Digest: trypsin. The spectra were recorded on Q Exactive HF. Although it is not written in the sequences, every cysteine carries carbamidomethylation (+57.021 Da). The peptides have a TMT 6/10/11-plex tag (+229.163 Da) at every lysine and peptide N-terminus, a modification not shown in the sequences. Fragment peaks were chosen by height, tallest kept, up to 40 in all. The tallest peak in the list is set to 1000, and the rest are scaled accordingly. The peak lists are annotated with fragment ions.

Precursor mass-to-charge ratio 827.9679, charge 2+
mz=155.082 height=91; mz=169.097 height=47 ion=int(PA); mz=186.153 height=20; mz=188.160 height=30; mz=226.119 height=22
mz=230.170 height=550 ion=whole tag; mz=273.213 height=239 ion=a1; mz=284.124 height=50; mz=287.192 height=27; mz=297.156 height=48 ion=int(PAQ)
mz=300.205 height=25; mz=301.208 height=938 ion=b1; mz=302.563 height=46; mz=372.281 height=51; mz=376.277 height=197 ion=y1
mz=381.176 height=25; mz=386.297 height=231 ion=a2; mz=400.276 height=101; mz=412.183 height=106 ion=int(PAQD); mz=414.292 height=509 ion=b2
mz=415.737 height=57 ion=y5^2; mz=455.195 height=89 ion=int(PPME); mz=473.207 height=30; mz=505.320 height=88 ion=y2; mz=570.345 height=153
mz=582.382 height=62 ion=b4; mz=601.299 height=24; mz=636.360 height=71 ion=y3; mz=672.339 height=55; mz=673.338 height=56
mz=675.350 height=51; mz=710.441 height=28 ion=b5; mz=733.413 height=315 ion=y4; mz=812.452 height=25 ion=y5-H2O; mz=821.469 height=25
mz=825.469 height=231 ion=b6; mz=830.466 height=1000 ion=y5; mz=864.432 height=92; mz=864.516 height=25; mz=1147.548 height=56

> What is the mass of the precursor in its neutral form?
(m/z − 1.00728) × 2 = 1653.921 Da.

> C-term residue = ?
K, lysine.

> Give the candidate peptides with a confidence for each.
ALPAQDPPMEK - 99%

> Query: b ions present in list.
b1, b2, b4, b5 and b6.

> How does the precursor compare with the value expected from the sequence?
With a calculated m/z of 827.9656, the error comes to +2.8 ppm.

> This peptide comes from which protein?
Heat shock protein beta-7 (Hspb7, P35385), residues 32 to 42.

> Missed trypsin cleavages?
None were missed.